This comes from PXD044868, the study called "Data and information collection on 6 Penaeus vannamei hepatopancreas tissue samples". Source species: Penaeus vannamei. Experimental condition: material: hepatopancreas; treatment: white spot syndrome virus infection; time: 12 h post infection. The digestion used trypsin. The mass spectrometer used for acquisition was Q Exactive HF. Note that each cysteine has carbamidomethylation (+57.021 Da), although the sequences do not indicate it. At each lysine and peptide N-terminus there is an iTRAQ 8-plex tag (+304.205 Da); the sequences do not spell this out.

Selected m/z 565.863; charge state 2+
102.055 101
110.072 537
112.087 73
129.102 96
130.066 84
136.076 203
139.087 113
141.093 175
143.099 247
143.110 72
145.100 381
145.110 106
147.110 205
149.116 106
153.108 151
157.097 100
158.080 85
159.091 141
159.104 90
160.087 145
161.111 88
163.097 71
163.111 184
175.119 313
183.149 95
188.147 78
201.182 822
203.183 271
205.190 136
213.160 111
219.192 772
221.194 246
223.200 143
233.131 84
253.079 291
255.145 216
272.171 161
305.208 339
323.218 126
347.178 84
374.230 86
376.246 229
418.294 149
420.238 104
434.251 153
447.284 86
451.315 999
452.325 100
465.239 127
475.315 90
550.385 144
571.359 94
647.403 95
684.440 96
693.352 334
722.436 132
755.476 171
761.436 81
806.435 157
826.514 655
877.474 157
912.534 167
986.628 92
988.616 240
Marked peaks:
  175.119 y1
  272.171 y2
  571.359 y5
  684.440 y6
  755.476 y7
  376.246 b1
  447.284 b2
  647.403 b4
  255.145 y2-NH3
  112.087 imm(R-NH3)
Rank 1: AALSVLPR
Match probability: 0.90
Alternatives: nothing close
Theoretical neutral mass: 1129.7126 Da | Bonds covered: 6 of 7 | Protein match: EF-hand domain-containing protein (C7M84_004074, A0A3R7PUC0) | Position in protein: 223-230
Apparently also in the isolation window: CVELAVGDVK/3 at m/z 566.66, with y1 451.315, y2 550.385, b3 693.352, y4 722.436, b4 806.435, b5 877.474